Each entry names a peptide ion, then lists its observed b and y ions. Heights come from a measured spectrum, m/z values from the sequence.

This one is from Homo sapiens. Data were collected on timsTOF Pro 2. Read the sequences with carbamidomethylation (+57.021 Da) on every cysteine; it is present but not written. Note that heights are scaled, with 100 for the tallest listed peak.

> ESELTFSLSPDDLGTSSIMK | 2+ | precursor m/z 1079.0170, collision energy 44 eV
1) [346.124, 100] = b3
2) [459.209, 37] = b4
3) [478.269, 43] = y4
4) [723.371, 64] = y7
5) [794.357, 87] = b7
6) [907.441, 91] = b8
7) [994.473, 34] = b9
8) [1163.561, 15] = y11
9) [1250.593, 79] = y12

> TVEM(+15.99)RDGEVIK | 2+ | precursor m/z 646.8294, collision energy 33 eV
1) [260.197, 100] = y2
2) [359.265, 49] = y3
3) [477.201, 51] = b4
4) [488.308, 60] = y4
5) [545.329, 60] = y5
6) [633.302, 43] = b5
7) [660.356, 18] = y6
8) [748.329, 63] = b6
9) [816.457, 29] = y7
10) [934.393, 25] = b8
11) [1033.462, 19] = b9
12) [1092.535, 16] = y9
13) [1146.546, 29] = b10

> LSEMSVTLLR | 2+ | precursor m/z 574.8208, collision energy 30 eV
1) [201.123, 17] = b2
2) [288.203, 12] = y2
3) [330.166, 15] = b3
4) [401.287, 15] = y3
5) [461.206, 8] = b4
6) [502.335, 46] = y4
7) [548.238, 2] = b5
8) [601.403, 29] = y5
9) [688.435, 100] = y6
10) [819.476, 34] = y7
11) [948.518, 28] = y8
12) [1035.550, 40] = y9

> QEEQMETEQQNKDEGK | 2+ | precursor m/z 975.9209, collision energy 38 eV
1) [576.299, 100] = y5
2) [690.342, 84] = y6
3) [946.459, 54] = y8
4) [1305.592, 26] = y11
5) [1436.632, 76] = y12

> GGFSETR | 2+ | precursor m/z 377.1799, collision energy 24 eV
1) [276.167, 11] = y2
2) [349.151, 11] = b4
3) [405.209, 28] = y3
4) [492.241, 100] = y4
5) [579.241, 9] = b6
6) [639.310, 10] = y5
7) [696.331, 7] = y6

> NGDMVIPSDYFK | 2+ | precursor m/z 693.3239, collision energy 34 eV
1) [287.099, 50] = b3
2) [294.181, 36] = y2
3) [418.139, 38] = b4
4) [457.245, 36] = y3
5) [517.208, 40] = b5
6) [572.271, 16] = y4
7) [630.292, 25] = b6
8) [659.304, 13] = y5
9) [756.356, 100] = y6
10) [869.440, 72] = y7
11) [968.509, 33] = y8
12) [1092.467, 10] = b10
13) [1099.549, 26] = y9
14) [1214.576, 4] = y10

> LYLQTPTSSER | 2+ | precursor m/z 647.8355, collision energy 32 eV
1) [277.155, 59] = b2
2) [390.239, 35] = b3
3) [391.194, 16] = y3
4) [478.226, 17] = y4
5) [518.297, 21] = b4
6) [579.273, 17] = y5
7) [619.345, 15] = b5
8) [676.326, 100] = y6
9) [777.374, 74] = y7
10) [904.477, 3] = b8
11) [905.432, 92] = y8
12) [1018.516, 38] = y9
13) [1181.580, 17] = y10

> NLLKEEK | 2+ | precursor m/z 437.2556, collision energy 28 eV
1) [228.134, 20] = b2
2) [276.155, 18] = y2
3) [341.218, 12] = b3
4) [405.198, 44] = y3
5) [469.313, 16] = b4
6) [533.293, 47] = y4
7) [598.356, 37] = b5
8) [646.377, 100] = y5
9) [727.398, 3] = b6
10) [759.461, 47] = y6

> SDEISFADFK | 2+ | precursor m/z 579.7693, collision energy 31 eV
1) [203.066, 21] = b2
2) [294.181, 20] = y2
3) [332.109, 25] = b3
4) [409.208, 29] = y3
5) [445.193, 17] = b4
6) [480.245, 29] = y4
7) [532.225, 41] = b5
8) [627.314, 43] = y5
9) [714.346, 100] = y6
10) [750.330, 30] = b7
11) [827.430, 78] = y7
12) [956.472, 38] = y8
13) [1071.499, 17] = y9